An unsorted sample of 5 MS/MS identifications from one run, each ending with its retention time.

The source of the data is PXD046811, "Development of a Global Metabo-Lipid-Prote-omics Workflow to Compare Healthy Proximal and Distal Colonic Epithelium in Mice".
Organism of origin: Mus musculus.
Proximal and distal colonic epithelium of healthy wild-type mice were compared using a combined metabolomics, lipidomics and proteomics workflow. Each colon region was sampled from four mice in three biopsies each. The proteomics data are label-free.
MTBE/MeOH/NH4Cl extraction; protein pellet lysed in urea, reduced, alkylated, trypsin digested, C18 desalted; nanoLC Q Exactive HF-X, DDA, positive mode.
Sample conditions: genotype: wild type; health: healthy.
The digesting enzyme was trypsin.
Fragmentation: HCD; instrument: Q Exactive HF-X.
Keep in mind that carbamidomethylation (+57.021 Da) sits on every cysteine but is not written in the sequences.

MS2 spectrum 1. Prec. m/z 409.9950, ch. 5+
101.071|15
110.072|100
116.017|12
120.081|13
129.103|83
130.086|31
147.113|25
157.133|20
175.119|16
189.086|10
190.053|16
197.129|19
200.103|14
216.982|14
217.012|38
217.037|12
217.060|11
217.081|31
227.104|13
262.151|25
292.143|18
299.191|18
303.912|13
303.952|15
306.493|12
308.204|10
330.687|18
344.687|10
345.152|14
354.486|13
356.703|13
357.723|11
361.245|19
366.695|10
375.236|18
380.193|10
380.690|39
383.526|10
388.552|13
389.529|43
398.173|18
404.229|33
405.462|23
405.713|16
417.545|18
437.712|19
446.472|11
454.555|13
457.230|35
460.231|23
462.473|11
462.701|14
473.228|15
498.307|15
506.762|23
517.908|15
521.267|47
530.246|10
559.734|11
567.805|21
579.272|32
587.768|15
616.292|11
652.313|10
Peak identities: H immonium = 110.07; y1-H2O = 129.10; b6++ = 380.69; y1-NH3 = 130.09; y1 = 147.11; b7++ = 437.71; y3 = 361.25; y5++ = 299.19; b7+++ = 292.14; b8++ = 473.23; b10++ = 587.77; y4 = 498.31; y6++ = 356.70; b9++ = 530.25
Sequences that fit:
- HKEDLHNANDCDVHTLK (prob. 0.99)
Recorded at 29.6 min

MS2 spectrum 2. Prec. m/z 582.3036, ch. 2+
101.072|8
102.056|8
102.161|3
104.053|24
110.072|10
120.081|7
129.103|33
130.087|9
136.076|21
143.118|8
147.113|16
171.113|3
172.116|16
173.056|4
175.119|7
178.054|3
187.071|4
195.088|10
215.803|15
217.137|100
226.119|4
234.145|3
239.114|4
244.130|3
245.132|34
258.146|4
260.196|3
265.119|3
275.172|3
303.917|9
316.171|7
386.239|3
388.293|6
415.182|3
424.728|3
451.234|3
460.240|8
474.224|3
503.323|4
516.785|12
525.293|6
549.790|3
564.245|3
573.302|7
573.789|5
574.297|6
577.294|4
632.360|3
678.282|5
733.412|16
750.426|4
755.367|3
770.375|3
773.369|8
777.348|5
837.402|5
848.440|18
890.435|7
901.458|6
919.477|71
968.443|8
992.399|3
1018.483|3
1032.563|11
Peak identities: a2 = 217.14; y8 = 919.48; b2 = 245.13; y1-H2O = 129.10; M immonium = 104.05; y7 = 848.44; y6 = 733.41; y1 = 147.11; y9++ = 516.79; y9 = 1032.56; y1-NH3 = 130.09; y8++ = 460.24; E immonium = 102.06; b3 = 316.17; p-H2O++ = 573.30; p-NH3++ M+1 = 574.30; y3 = 388.29; y8-H2O = 901.46; p-NH3++ = 573.79; y4 = 503.32; int AD = 187.07; int DK = 244.13; y2 = 260.20; int TEDK = 474.22; y8-H2O++ = 451.23; y5 = 632.36; y7++ = 424.73
Sequences that fit:
- MLADTEDKLK (prob. 0.99)
Recorded at 43.1 min

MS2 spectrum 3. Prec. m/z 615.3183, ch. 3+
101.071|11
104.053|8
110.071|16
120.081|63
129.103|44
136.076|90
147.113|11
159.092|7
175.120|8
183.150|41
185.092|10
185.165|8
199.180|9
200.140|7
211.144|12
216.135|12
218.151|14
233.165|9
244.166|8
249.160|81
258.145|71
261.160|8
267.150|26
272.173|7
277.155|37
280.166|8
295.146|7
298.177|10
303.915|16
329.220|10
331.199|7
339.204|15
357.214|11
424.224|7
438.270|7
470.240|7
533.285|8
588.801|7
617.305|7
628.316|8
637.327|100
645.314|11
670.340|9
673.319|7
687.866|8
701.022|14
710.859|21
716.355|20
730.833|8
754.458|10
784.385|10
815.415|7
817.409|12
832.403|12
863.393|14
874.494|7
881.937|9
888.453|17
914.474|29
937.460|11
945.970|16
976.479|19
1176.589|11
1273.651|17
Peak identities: y11++ = 637.33; Y immonium = 136.08; a2 = 249.16; int EK = 258.15; F immonium = 120.08; y1-H2O = 129.10; b2 = 277.16; int FF-CO = 267.15; y12++ = 710.86; y8 = 976.48; y11 = 1273.65; y7 = 863.39; y10 = 1176.59; y1 = 147.11; int PSI = 298.18; int PS = 185.09; int LF-CO = 233.17; int LF = 261.16; y11-H2O++ = 628.32; y2 = 244.17; int PSI-H2O = 280.17; y10++ = 588.80; int FF = 295.15; b3 = 424.22; y3 = 331.20
Sequences that fit:
- YLFFPSILCEKDSPK (prob. 0.99)
Recorded at 101.4 min

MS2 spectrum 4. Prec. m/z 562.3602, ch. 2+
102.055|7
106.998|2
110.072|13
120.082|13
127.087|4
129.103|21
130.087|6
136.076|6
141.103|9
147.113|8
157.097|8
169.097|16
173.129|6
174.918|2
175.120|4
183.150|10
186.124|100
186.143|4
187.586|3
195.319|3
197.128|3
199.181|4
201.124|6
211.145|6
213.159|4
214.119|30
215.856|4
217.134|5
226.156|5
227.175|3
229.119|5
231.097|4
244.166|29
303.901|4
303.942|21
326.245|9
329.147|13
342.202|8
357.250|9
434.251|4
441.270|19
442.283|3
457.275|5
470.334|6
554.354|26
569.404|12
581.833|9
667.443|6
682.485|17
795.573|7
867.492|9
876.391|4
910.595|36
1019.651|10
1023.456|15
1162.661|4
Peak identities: a2 = 186.12; y8 = 910.60; b2 = 214.12; y2 = 244.17; y1-H2O = 129.10; int VDII = 441.27; y6 = 682.49; b3 = 329.15; y5 = 569.40; int LP-CO = 183.15; y3 = 357.25; int IIV = 326.25; int DII = 342.20; y1 = 147.11; y7 = 795.57; int LP = 211.15; int DI-CO = 201.12; y4 = 470.33; y1-NH3 = 130.09; int DI = 229.12; y2-H2O = 226.16; int IV = 213.16; int II-CO = 199.18; int II = 227.18
Sequences that fit:
- NVDIIVLLPK (prob. 0.99)
Recorded at 102.6 min

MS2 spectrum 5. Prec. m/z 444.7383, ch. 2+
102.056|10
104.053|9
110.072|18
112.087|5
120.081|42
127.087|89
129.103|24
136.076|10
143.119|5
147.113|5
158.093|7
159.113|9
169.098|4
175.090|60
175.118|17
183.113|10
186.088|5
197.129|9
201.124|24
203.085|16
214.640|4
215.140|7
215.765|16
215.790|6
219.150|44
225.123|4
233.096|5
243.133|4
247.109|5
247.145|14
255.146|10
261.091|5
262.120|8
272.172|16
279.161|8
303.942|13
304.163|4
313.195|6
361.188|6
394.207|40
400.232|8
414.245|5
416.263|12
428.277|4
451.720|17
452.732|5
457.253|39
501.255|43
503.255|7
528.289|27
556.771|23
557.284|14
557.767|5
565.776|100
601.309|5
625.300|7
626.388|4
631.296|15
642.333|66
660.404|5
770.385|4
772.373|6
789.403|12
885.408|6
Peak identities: y7 = 642.33; a2 = 219.15; F immonium = 120.08; y5 = 457.25; y6 = 528.29; y1 = 175.12; y2 = 272.17; b2 = 247.15; y8 = 789.40; y2-NH3 = 255.15; y4 = 400.23; y1-NH3 = 158.09; y7-NH3 = 625.30; b3 = 361.19; y8-NH3 = 772.37; R-NH3 immonium = 112.09; int AGG = 186.09
Sequences that fit:
- VFNAGGAPR (prob. 0.99)
Recorded at 35.9 min